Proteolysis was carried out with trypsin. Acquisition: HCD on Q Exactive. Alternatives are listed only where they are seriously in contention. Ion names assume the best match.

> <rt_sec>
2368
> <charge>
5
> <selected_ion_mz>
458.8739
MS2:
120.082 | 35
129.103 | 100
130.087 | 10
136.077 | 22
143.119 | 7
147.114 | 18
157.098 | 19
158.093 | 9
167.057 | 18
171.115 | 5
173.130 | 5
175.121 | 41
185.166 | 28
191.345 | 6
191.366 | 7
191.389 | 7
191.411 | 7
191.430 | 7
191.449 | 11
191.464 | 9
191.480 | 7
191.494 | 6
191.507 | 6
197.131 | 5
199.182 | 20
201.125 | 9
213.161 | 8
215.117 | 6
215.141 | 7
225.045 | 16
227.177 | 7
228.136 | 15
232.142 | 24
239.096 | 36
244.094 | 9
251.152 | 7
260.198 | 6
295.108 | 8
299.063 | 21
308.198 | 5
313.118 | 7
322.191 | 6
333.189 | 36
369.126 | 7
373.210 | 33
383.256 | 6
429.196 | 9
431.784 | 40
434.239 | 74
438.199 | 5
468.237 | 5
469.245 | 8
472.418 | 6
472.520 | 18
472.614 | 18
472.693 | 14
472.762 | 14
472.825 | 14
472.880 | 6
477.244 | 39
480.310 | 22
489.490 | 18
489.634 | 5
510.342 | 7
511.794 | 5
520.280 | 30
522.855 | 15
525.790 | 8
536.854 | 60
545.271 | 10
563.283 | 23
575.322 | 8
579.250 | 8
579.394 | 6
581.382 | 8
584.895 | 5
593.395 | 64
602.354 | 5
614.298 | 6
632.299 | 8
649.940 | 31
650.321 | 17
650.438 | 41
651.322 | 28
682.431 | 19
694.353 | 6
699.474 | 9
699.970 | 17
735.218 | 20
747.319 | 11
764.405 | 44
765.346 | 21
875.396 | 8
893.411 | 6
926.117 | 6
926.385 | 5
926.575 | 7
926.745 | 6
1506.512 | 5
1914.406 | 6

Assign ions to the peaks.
{"175.121": "y1 +R", "232.142": "y2 +G", "333.189": "y3 +T", "434.239": "y4 +T", "563.283": "y5 +E", "650.321": "y6 +S", "765.346": "y7 +D", "893.411": "y8 +Q", "129.103": "b2++ +KK", "383.256": "b7++", "431.784": "b8++ +P", "480.310": "b9++ +P", "536.854": "b10++ +L", "593.395": "b11++ +L", "649.940": "b12++ +L", "699.474": "b13++ +V", "158.093": "y1-NH3", "215.117": "y2-NH3", "545.271": "y5-H2O", "632.299": "y6-H2O", "875.396": "y8-H2O", "438.199": "y8-H2O++", "308.198": "int PPL", "575.322": "int PPVSPP", "650.438": "b12++ isotope"}

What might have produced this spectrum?
KKKPPVSPPLLLVQDSETTGR - almost certain, 99%

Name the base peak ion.
The m/z 129.103 peak is b2++, meaning the first 2 residues (KK), charge 2+.